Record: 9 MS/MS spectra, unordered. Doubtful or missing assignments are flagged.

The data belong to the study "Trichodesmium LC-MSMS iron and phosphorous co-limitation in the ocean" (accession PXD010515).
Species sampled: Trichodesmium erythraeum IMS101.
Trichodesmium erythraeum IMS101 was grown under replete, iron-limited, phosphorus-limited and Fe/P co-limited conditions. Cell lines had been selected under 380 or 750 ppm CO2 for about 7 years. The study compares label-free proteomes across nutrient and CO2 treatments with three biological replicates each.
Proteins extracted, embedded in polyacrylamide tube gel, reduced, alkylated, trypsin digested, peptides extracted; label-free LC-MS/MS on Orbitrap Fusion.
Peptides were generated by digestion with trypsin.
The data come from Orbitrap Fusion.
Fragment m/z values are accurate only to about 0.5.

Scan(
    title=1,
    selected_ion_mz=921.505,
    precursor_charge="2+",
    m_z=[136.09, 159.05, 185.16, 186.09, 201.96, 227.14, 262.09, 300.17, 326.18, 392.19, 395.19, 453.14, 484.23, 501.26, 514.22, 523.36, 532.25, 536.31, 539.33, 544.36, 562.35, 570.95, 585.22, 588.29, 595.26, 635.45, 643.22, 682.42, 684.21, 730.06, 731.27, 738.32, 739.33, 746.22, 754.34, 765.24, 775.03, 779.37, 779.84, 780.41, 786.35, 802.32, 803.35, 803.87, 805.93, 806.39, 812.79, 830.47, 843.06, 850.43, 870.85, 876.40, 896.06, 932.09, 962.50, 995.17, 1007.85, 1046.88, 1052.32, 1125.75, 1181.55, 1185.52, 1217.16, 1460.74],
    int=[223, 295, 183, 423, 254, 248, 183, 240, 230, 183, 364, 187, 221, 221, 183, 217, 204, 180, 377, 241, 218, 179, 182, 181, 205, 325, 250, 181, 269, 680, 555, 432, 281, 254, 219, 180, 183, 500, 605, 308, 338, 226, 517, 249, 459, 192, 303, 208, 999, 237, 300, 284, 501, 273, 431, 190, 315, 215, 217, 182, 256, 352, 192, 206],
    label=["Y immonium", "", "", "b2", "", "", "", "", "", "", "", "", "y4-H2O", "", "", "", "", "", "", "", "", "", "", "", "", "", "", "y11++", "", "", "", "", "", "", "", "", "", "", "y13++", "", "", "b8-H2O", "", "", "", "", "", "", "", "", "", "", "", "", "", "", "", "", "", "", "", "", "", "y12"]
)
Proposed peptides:
1. ANVPPLDLTQQYEIIK: 35%
Precursor neutral mass: 1840.995 Da

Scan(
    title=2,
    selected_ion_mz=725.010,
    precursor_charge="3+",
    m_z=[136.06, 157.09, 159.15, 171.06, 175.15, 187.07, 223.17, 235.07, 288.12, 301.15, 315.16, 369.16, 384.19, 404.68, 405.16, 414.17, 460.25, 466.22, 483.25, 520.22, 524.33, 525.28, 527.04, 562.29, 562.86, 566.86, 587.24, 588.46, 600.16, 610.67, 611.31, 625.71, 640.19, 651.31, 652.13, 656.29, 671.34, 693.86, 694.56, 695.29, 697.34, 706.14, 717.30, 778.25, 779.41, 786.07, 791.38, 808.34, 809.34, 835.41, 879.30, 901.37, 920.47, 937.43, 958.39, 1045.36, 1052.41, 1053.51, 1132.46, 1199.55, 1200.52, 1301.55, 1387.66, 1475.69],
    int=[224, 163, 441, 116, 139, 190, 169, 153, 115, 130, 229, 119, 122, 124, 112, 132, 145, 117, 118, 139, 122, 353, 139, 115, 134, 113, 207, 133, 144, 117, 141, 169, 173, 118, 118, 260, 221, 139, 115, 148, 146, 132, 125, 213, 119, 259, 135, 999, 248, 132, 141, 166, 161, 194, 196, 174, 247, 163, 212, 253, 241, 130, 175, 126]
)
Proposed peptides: unidentified
Precursor neutral mass: 2172.008 Da

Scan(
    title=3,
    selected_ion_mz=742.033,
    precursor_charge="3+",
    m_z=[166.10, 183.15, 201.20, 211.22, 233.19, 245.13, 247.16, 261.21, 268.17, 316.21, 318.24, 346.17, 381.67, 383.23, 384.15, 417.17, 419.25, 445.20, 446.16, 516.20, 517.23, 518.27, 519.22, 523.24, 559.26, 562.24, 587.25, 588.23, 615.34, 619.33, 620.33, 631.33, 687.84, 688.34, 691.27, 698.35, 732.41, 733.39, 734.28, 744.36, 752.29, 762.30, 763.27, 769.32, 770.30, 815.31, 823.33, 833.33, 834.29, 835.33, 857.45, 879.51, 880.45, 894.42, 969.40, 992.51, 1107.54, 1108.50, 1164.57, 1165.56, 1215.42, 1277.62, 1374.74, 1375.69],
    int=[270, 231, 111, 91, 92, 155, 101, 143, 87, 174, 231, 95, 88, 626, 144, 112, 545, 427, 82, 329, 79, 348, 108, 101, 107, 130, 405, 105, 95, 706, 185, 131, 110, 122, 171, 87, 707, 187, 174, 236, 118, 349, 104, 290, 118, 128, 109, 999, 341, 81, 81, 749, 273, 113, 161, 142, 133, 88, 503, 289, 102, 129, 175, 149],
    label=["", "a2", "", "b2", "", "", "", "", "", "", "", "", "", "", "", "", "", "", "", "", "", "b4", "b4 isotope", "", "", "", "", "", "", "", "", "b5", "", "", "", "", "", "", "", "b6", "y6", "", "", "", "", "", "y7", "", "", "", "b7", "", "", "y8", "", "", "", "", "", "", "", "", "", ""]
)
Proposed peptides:
1. IPFC[+57.0215]IIIGSEEAAANMC[+57.0215]SLK: 90%
PTMs: carbamidomethylation on C4 and carbamidomethylation on C17
Explained intensity: 11%
Precursor neutral mass: 2223.077 Da

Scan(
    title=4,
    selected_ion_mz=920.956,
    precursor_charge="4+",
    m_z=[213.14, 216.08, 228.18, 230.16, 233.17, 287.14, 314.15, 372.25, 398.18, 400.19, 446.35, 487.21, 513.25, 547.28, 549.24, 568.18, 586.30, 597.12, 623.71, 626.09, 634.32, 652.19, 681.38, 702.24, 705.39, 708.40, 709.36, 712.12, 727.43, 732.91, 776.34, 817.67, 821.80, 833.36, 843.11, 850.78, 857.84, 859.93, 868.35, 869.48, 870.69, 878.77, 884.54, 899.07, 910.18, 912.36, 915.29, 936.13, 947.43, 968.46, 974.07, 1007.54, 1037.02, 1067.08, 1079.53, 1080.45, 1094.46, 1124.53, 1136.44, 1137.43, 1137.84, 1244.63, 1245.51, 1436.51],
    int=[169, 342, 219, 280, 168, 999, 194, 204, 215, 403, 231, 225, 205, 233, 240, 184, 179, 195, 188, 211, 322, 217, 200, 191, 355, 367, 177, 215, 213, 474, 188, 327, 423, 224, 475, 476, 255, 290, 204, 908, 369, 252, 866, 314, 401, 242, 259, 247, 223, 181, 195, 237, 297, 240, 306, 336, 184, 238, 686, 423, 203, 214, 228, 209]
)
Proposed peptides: no reliable match
Precursor neutral mass: 3679.795 Da

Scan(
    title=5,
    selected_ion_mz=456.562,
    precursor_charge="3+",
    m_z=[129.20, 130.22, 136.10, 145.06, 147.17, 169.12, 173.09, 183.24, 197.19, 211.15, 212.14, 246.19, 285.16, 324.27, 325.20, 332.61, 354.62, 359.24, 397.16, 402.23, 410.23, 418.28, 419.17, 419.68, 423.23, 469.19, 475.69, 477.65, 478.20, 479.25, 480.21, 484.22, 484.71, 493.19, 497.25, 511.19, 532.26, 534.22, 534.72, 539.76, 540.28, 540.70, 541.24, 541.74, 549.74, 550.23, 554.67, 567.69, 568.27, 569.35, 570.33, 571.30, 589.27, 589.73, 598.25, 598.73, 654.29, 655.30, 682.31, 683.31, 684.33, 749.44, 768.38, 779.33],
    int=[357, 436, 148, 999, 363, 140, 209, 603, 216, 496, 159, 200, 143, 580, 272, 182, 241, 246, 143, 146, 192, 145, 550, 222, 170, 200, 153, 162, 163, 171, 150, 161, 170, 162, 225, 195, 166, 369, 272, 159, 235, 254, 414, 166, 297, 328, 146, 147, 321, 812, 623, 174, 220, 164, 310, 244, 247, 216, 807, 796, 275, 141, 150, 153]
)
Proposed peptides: unknown
Precursor neutral mass: 1366.664 Da

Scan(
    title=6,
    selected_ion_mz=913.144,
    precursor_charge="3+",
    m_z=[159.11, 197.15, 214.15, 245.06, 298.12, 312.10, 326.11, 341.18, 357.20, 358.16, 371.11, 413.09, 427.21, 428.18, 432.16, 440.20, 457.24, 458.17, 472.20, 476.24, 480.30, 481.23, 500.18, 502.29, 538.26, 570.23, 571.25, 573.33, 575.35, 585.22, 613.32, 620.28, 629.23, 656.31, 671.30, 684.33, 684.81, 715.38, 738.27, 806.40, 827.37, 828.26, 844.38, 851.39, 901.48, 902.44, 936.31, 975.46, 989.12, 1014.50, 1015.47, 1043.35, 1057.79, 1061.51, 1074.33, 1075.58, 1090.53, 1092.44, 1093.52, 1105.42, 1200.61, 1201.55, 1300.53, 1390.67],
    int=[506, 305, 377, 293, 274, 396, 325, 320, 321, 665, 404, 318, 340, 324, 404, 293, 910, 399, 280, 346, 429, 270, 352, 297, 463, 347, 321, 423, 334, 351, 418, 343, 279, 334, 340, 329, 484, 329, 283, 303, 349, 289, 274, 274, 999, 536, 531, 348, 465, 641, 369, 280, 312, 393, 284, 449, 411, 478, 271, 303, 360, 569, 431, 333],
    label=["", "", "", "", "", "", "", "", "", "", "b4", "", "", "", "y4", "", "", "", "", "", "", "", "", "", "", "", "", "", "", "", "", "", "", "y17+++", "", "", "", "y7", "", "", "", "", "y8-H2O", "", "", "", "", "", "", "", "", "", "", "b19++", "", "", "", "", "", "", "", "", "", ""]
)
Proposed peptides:
1. GVLTNGVMYEC[+57.0215]VKNNVPFVLAGSIR: 30%
Precursor neutral mass: 2736.410 Da

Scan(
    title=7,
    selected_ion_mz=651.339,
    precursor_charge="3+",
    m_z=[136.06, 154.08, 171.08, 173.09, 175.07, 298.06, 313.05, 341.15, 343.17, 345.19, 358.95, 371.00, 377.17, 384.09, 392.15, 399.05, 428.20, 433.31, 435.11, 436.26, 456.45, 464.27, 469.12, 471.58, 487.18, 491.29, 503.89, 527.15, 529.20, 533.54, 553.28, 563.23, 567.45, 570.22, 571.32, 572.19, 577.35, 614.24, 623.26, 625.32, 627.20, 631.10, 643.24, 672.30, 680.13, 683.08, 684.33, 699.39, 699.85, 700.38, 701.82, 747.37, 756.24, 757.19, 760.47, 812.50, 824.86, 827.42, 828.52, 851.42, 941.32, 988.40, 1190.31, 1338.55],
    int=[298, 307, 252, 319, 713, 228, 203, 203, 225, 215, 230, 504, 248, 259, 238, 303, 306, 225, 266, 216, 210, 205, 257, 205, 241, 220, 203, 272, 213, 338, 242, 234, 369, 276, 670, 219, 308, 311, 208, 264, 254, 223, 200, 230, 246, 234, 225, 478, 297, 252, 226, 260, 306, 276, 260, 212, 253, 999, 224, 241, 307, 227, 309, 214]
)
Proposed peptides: none found
Precursor neutral mass: 1950.995 Da

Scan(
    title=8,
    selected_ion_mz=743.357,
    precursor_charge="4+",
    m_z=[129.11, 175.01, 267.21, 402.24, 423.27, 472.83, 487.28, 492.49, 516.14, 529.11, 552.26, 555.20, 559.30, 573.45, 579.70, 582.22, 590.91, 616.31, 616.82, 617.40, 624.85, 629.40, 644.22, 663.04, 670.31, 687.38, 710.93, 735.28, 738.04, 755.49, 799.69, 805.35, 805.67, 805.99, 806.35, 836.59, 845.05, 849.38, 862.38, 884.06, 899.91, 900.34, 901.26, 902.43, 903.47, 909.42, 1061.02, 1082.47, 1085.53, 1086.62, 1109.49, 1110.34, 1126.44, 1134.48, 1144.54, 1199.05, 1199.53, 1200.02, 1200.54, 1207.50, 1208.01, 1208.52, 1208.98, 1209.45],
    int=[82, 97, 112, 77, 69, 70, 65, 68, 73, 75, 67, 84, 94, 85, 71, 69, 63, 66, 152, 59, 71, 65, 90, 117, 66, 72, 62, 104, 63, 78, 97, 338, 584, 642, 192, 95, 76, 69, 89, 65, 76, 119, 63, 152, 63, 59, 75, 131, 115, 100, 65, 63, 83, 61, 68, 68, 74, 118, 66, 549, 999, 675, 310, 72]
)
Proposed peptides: unidentified
Precursor neutral mass: 2969.399 Da

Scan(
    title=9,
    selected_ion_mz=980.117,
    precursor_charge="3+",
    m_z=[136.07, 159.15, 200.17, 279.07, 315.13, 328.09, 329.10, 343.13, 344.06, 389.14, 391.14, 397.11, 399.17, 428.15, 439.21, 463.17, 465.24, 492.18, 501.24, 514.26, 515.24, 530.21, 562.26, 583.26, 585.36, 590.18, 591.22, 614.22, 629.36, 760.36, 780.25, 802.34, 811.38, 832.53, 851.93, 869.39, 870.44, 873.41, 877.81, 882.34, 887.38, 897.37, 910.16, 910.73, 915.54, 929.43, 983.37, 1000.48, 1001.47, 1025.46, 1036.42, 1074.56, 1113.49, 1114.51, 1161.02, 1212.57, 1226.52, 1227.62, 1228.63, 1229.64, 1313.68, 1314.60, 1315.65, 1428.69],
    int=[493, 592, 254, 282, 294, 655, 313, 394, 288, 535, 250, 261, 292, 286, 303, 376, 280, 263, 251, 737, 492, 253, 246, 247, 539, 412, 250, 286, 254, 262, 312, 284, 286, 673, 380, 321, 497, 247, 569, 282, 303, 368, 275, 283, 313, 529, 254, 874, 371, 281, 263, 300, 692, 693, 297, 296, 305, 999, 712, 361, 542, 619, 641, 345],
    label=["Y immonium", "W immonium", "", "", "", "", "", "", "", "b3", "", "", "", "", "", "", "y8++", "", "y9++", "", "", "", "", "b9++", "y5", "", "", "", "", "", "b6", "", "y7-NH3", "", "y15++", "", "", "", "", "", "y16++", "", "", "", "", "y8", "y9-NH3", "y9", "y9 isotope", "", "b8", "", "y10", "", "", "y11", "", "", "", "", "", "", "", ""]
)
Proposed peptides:
1. AMWMM[+15.9949]LQQEAPDDYVIATNETHSIK: 60%
2. AMWM[+15.9949]MLQQEAPDDYVIATNETHSIK: 25%
Precursor neutral mass: 2937.329 Da